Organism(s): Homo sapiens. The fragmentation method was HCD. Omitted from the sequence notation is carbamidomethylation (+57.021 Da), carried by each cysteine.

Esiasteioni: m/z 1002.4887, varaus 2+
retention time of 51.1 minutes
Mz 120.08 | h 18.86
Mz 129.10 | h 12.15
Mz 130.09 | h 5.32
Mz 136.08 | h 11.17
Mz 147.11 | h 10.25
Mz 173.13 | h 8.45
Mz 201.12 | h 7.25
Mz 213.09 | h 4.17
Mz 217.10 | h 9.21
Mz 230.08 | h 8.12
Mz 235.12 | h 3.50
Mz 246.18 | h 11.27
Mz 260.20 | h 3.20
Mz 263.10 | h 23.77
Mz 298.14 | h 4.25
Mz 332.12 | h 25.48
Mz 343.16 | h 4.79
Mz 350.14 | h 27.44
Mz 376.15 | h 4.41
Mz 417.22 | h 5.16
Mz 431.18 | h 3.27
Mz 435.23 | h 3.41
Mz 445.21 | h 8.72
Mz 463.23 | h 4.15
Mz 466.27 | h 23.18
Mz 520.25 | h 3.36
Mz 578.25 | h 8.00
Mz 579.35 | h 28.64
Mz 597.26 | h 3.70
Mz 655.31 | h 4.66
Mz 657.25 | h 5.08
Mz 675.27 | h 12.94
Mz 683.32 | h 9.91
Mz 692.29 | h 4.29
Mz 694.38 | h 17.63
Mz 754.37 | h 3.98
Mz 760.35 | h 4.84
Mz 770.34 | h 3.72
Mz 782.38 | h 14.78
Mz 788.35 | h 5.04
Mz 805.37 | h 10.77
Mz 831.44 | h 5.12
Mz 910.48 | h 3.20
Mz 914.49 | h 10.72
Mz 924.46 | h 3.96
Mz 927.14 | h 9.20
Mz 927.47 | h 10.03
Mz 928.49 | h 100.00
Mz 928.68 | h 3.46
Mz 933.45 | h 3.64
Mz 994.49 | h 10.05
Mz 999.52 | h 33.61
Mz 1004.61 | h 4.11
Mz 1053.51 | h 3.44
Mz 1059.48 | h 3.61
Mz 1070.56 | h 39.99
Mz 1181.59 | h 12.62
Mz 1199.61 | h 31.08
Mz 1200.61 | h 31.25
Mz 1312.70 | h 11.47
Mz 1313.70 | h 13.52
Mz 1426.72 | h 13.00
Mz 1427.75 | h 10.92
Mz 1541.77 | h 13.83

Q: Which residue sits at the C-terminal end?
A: K, that is, lysine.

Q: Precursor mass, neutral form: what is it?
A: 2002.963 Da. Working: subtract the proton mass 1.00728 from the m/z, then multiply by 2.

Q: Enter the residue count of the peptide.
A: 18 amino acid residues.

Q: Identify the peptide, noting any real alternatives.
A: FDSIDNLEAAPHDIGYVK
How sure: near certain, 99%

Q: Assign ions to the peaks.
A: 147.11 [y1] | 246.18 [y2] | 466.27 [y4] | 579.35 [y5] | 694.38 [y6] | 831.44 [y7] | 928.49 [y8] | 999.52 [y9] | 1070.56 [y10] | 1199.61 [y11] | 1312.70 [y12] | 1426.72 [y13] | 1541.77 [y14] | 263.10 [b2] | 350.14 [b3] | 578.25 [b5] | 692.29 [b6] | 805.37 [b7] | 129.10 [y1-H2O] | 130.09 [y1-NH3] | 910.48 [y8-H2O] | 1181.59 [y11-H2O] | 332.12 [b3-H2O] | 445.21 [b4-H2O] | 675.27 [b6-NH3] | 788.35 [b7-NH3] | 173.13 [SI-CO internal] | 201.12 [SI internal] | 230.08 [DN internal] | 235.12 [PH internal] | 343.16 [IDN internal] | 431.18 [DSID internal] | 463.23 [PHDI internal] | 520.25 [PHDIG internal] | 120.08 [Imm-F] | 136.08 [Imm-Y] | 1200.61 [y11 13C] | 1313.70 [y12 13C]

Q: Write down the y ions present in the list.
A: y1, y2, y4, y5, y6, y7, y8, y9, y10, y11, y12, y13 and y14.

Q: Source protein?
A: N-acetyl-D-glucosamine kinase (NAGK, Q9UJ70), residues 168 to 185.